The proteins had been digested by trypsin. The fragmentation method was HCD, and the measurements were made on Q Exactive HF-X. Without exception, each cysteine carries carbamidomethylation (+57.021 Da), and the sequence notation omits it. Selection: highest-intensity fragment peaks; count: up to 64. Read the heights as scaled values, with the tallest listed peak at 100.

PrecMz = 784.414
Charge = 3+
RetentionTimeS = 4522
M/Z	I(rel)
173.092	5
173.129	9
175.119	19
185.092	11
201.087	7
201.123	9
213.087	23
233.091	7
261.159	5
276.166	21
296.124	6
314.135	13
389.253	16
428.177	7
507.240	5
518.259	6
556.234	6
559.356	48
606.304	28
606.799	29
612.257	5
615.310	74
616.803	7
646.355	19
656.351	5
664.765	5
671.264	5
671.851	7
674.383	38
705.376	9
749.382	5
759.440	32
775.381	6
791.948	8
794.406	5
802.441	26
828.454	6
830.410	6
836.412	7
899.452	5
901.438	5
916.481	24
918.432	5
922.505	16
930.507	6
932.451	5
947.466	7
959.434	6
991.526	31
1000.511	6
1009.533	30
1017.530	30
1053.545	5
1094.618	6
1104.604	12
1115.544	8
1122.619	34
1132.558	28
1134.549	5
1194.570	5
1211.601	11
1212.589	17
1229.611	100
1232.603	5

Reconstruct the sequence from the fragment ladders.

With a charge of 3+, the precursor at m/z 784.414 amounts to 2350.220 Da as a neutral molecule.

y series read C-terminus first; origin at water plus a proton (19.018):
y1 175.119: +156.101 = R
y2 276.166: +101.047 = T
y3 389.253: +113.087 = L/I
y5 559.356: +170.103 = a gap that could be A + V, or G + L/I
y6 674.383: +115.027 = D
y7 802.441: +128.058 = Q
y8 916.481: +114.040 = N
y9 1017.530: +101.049 = T
y10 1132.558: +115.028 = D
y11 1229.611: +97.053 = P
The gap from the last y ion to the whole peptide (MH+) is 1121.62, which corresponds to a gap that this step does not resolve

b-ion ladder, read starting at the N-terminus, from a single proton (1.007):
b? 646.355: +645.348 = a gap that this step does not resolve
b? 759.440: +113.085 = L/I
b? 922.505: +163.065 = Y
b? 1009.533: +87.028 = S
b? 1122.619: +113.086 = L/I

These singly charged ions give only part of the sequence: (645.348 Da)LYSLPDTNQD(170.103 Da)LTR. Read L as L or I.

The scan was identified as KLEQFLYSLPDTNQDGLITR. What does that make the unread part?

- KLEQF: calculated 645.349, observed 645.348
- GL: calculated 170.106, observed 170.103
Total: 2350.217 Da calculated, 2350.220 Da from the precursor.

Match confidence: 0.99
Assignments:
173.129 → int(SL-CO)
175.119 → y1
185.092 → int(PD-CO)
201.123 → int(SL)
213.087 → int(PD)
261.159 → int(FL)
276.166 → y2
296.124 → int(PDT-H2O)
314.135 → int(PDT)
389.253 → y3
428.177 → int(PDTN)
518.259 → int(LEQF)
556.234 → int(PDTNQ)
559.356 → y5
606.304 → y11-H2O(2+)
606.799 → y11-NH3(2+)
615.310 → y11(2+)
646.355 → b5
671.264 → int(PDTNQD)
671.851 → y12(2+)
674.383 → y6
759.440 → b6
802.441 → y7
899.452 → y8-NH3
916.481 → y8
922.505 → b7
991.526 → b8-H2O
1000.511 → y9-NH3
1009.533 → b8
1017.530 → y9
1094.618 → a9
1104.604 → b9-H2O
1122.619 → b9
1132.558 → y10
1211.601 → y11-H2O
1212.589 → y11-NH3
1229.611 → y11